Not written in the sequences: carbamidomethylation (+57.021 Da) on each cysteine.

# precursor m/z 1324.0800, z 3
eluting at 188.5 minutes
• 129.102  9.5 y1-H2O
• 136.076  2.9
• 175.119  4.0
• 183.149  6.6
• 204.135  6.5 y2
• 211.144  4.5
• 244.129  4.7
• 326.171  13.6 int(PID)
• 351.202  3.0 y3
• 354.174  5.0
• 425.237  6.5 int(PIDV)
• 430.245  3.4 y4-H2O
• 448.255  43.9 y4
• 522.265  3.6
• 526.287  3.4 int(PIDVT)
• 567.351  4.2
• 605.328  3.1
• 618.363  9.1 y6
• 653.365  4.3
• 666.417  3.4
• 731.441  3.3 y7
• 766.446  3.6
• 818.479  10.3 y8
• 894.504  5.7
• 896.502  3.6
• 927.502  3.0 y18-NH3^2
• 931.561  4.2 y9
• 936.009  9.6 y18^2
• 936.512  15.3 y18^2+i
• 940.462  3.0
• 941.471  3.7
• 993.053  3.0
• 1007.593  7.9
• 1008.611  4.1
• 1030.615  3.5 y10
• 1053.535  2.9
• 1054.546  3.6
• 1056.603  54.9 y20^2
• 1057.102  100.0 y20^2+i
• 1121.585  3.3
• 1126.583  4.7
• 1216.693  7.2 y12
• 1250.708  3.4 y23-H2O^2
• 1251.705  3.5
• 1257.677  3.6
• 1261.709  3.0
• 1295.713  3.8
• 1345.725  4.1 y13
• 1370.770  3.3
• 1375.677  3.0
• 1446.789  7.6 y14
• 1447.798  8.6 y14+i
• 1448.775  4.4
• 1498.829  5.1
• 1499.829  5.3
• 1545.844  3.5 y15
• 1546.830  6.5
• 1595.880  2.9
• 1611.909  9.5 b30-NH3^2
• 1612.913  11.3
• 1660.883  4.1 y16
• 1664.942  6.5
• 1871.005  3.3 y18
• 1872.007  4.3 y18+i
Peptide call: [Acetyl]-KGDSRSAGVPSRVIHIRKLPIDVTEGEVISLGLPFGK, probable
Explained intensity: 69%; Bonds covered: 15 of 36; Order not fixed by the main ion series: K1-R17, K18-L19, P20-I21, G26-E27, G32-L33, G36-K37

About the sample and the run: Source organism: Homo sapiens. Recorded for this sample: run type: fraction series; strain: HEK293; material: cells; dose: 250 µg peptide; fraction: 03. The technique used to fragment the peptides was HCD.